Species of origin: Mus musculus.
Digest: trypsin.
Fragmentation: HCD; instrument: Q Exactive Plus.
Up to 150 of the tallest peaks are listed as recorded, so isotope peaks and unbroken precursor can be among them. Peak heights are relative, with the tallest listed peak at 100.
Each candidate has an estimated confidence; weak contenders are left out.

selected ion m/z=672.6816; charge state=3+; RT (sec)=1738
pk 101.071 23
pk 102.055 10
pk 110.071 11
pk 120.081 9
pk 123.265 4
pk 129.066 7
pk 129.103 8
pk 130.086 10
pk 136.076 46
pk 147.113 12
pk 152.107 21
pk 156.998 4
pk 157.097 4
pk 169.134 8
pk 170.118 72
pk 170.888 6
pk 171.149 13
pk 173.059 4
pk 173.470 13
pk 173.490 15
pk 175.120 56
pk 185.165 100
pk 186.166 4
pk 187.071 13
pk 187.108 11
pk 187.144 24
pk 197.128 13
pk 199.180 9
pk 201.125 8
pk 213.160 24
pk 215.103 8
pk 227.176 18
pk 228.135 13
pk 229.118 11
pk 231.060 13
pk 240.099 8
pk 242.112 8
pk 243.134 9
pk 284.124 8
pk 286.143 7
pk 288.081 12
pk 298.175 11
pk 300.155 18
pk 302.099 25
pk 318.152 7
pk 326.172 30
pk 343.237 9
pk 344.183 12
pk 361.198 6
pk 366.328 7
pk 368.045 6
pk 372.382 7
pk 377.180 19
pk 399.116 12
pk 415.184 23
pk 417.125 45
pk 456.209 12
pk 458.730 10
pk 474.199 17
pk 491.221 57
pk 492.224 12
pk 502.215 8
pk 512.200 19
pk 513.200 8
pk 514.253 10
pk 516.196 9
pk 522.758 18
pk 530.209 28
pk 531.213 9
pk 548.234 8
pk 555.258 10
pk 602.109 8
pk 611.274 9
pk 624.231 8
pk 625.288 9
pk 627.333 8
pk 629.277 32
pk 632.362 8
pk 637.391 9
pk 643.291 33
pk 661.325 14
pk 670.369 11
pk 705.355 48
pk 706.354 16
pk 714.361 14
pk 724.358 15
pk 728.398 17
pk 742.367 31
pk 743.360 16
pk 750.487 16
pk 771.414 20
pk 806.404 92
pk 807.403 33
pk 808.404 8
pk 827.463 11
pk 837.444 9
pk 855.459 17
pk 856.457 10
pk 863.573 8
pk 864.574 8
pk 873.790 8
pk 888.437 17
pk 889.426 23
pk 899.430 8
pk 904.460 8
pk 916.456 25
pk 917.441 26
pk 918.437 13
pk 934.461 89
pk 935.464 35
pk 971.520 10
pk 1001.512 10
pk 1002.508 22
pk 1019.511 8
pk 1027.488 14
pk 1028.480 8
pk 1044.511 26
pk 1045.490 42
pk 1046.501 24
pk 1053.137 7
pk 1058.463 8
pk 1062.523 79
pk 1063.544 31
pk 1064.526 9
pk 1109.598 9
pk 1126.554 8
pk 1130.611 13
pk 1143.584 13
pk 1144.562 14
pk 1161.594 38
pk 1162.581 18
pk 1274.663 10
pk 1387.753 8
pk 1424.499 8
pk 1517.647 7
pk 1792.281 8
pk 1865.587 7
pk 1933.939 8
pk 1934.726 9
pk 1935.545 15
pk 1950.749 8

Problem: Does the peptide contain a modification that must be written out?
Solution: Yes. Modification entry: hydroxyisobutyrylation on K13.

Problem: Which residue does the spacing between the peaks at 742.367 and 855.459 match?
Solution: Measured gap 113.092 versus residue mass 113.084: a match to leucine or isoleucine (L/I).

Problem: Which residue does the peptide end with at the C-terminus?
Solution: Arginine, R.

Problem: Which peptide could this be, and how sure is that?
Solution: VLDDGELLVQQTK[+86.0368]NSDR
How sure: probable

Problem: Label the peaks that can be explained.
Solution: 175.120 = y1 | 377.180 = y3 | 491.221 = y4 | 705.355 = y5 | 806.404 = y6 | 934.461 = y7 | 1062.523 = y8 | 1161.594 = y9 | 1274.663 = y10 | 1387.753 = y11 | 213.160 = b2 | 629.277 = b6 | 742.367 = b7 | 855.459 = b8 | 474.199 = y4-NH3 | 916.456 = y7-H2O | 917.441 = y7-NH3 | 458.730 = y7-H2O(2+) | 1044.511 = y8-H2O | 1045.490 = y8-NH3 | 522.758 = y8-H2O(2+) | 1143.584 = y9-H2O | 1144.562 = y9-NH3 | 611.274 = b6-H2O | 724.358 = b7-H2O | 837.444 = b8-H2O | 185.165 = a2 | 187.071 = int(GE) | 199.180 = int(LL-CO) | 201.125 = int(LD-CO) | 227.176 = int(LL) | 228.135 = int(VQ) | 229.118 = int(LD) | 231.060 = int(DD) | 243.134 = int(EL) | 288.081 = int(DDG) | 300.155 = int(GEL) | 302.099 = int(DGE) | 415.184 = int(DGEL) | 417.125 = int(DDGE) | 101.071 = immonium Q | 102.055 = immonium E | 186.166 = a2 M+1 | 492.224 = y4 M+1 | 706.354 = y5 M+1 | 807.403 = y6 M+1 | 808.404 = y6 M+2 | 856.457 = b8 M+1 | 918.437 = y7-NH3 M+1 | 935.464 = y7 M+1 | 1046.501 = y8-NH3 M+1

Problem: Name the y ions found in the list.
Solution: y1, y3, y4, y5, y6, y7, y8, y9, y10 and y11.

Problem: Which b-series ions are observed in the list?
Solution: b2, b6, b7 and b8.